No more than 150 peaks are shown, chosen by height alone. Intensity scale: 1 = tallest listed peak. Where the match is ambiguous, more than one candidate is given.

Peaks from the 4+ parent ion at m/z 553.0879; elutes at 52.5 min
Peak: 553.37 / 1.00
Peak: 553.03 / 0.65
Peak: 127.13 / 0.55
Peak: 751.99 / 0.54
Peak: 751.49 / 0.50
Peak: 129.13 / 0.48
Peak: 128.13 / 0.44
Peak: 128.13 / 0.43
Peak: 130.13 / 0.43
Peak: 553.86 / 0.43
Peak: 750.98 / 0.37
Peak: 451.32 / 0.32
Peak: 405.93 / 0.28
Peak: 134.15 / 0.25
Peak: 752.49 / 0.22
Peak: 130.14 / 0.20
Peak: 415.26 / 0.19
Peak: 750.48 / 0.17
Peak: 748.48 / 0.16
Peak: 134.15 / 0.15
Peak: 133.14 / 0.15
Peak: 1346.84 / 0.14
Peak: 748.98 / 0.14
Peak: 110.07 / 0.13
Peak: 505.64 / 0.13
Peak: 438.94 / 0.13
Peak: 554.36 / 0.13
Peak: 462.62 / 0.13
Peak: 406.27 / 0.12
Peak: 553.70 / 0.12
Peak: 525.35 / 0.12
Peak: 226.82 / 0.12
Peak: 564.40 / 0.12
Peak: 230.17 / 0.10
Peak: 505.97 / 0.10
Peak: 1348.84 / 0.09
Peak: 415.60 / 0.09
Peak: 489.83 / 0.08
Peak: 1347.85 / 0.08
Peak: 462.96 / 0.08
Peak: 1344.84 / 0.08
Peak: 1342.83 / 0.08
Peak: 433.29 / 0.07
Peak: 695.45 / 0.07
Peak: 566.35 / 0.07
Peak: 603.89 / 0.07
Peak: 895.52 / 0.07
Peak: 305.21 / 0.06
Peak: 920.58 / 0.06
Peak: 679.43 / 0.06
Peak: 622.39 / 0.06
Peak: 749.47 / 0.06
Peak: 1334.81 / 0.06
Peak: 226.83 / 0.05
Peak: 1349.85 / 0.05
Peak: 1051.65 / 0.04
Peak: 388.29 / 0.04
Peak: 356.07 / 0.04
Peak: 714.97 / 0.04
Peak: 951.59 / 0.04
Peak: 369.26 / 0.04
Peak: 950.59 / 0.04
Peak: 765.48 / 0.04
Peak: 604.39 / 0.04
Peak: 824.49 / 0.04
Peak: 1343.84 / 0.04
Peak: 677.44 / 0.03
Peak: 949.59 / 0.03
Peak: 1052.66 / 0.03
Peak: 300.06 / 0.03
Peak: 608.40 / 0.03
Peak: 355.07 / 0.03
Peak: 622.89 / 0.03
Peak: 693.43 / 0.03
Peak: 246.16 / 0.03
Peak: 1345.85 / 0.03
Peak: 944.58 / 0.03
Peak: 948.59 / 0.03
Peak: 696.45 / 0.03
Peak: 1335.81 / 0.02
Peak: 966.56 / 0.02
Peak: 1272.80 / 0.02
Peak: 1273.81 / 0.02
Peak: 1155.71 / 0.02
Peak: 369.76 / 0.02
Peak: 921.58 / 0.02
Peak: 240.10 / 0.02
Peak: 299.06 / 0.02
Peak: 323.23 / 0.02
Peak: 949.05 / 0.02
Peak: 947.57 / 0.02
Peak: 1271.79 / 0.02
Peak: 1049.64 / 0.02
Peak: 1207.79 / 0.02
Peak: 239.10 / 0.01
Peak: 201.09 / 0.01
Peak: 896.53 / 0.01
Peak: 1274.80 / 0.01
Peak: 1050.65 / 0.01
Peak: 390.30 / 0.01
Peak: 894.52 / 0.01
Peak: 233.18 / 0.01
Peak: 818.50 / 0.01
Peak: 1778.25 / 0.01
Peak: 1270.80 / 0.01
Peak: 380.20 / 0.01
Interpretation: [TMTpro]-IK[TMTpro]AQGHAAEMLK[TMTpro]
Match confidence: almost certain
Mods: a TMTpro tag on the N-terminus, a TMTpro tag on K2 and a TMTpro tag on K12; Formula: C80[13C]21H172N20[15N]6O25S; Monoisotopic mass: 2208.3234 Da; Explained intensity: 41%; Bonds covered: 7 of 11; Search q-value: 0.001; From protein: thioredoxin-dependent peroxiredoxin (bcp, Q6MM40); Location: 140-151; Taxon: Bdellovibrio bacteriovorus; Measured neutral mass: 2208.322 Da; Order not fixed by the main ion series: I1-Q4, G5-H6
Fragment assignments: 127.13 reporter, 129.13 reporter, 128.13 reporter, 128.13 reporter, 130.13 reporter, 451.32 y1, 134.15 reporter, 130.14 reporter, 415.26 b6+++, 134.15 reporter, 133.14 reporter, 110.07 H immonium, 505.64 b9+++, 438.94 b7+++, 462.62 b8+++, 525.35 b4++, 564.40 y2, 505.97 b9+++ isotope, 415.60 b6+++ isotope, 462.96 b8+++ isotope, 695.45 y3, 895.52 y5, 305.21 intact tag, 622.39 b6++, 824.49 y4, 622.89 b6++ isotope, 693.43 b8++, 696.45 y3 isotope, 966.56 y6, 896.53 y5 isotope, 390.30 a1

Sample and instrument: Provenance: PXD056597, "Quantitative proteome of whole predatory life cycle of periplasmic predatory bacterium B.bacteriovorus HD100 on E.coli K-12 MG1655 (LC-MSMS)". Organism of origin: Bdellovibrio bacteriovorus HD100. Recorded for this sample: strain: HD100 and K-12 MG1655; material: cell pellet; genotype: wild type; medium: Ca/HEPES buffer. The protease used was trypsin. The mass spectrometer was Orbitrap Fusion Lumos.